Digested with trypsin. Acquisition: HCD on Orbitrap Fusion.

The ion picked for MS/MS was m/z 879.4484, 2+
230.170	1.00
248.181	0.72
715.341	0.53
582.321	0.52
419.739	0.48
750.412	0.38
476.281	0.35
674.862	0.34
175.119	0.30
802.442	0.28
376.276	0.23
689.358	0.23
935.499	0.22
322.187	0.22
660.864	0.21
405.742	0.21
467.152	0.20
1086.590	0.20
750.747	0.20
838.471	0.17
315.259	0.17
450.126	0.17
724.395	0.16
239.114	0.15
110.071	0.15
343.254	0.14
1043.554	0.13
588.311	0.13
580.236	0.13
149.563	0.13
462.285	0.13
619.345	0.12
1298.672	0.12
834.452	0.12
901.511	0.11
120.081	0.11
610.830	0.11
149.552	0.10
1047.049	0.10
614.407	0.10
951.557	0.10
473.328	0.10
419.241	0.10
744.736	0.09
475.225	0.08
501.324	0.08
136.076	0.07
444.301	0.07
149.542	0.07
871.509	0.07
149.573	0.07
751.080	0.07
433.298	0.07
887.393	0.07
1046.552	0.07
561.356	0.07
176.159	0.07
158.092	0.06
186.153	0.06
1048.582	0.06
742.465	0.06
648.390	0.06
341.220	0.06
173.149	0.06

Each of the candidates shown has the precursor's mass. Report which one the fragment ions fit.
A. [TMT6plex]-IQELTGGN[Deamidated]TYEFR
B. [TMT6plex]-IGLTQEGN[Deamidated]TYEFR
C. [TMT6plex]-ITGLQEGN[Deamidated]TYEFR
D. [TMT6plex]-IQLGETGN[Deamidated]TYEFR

Answer: C

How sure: 99%
Fragment ions: 175.119 (y1 +R) | 322.187 (y2 +F) | 715.341 (y5 +TYE) | 887.393 (y7 +GN[Deamidated]) | 343.254 (b1 +[TMT6plex]-I) | 444.301 (b2 +T) | 501.324 (b3 +G) | 614.407 (b4 +L) | 742.465 (b5 +Q) | 871.509 (b6 +E) | 1043.554 (b8 +GN[Deamidated]) | 158.092 (y1-NH3) | 315.259 (a1) | 473.328 (a3) | 120.081 (Imm-F) | 136.076 (Imm-Y) | 230.170 (intact tag)